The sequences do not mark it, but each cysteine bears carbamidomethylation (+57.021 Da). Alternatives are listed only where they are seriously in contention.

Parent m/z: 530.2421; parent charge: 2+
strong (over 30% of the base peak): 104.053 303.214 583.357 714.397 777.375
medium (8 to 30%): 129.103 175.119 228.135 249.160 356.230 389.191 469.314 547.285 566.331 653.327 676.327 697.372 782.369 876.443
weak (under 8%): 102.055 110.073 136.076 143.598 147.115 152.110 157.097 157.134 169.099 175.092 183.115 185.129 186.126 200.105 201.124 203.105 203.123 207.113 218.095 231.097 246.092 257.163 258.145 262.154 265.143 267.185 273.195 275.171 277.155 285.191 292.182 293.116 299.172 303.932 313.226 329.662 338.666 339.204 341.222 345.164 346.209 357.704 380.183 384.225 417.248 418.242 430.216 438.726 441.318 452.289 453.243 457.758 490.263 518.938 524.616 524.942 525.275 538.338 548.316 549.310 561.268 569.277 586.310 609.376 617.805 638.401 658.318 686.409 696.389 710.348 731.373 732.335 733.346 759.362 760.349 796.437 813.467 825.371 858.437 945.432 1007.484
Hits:
1) SFDGFSSGQK: 0.90
Modified residues: none; Molecular formula: C46H66N12O17; Backbone bonds with an ion: 5 of 9; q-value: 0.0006; Organism: Mus musculus; Precursor neutral mass: 1058.470 Da; Stretches of unproven order: S1-F2, F5-G8
Ions assigned: 147.115 y1 | 275.171 y2 | 653.327 y6 | 710.348 y7 | 825.371 y8 | 129.103 y1-H2O | 257.163 y2-H2O | 258.145 y2-NH3 | 207.113 a2

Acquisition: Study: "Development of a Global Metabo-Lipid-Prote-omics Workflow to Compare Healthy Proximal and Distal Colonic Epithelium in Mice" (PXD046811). The specimen is from Mus musculus. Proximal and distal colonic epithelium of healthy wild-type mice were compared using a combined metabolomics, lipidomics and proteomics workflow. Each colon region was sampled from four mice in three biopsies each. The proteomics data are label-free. The sample: genotype: wild type; health: healthy. Proteins were cut into peptides with trypsin. Fragment spectra were generated by HCD and measured on Q Exactive HF-X.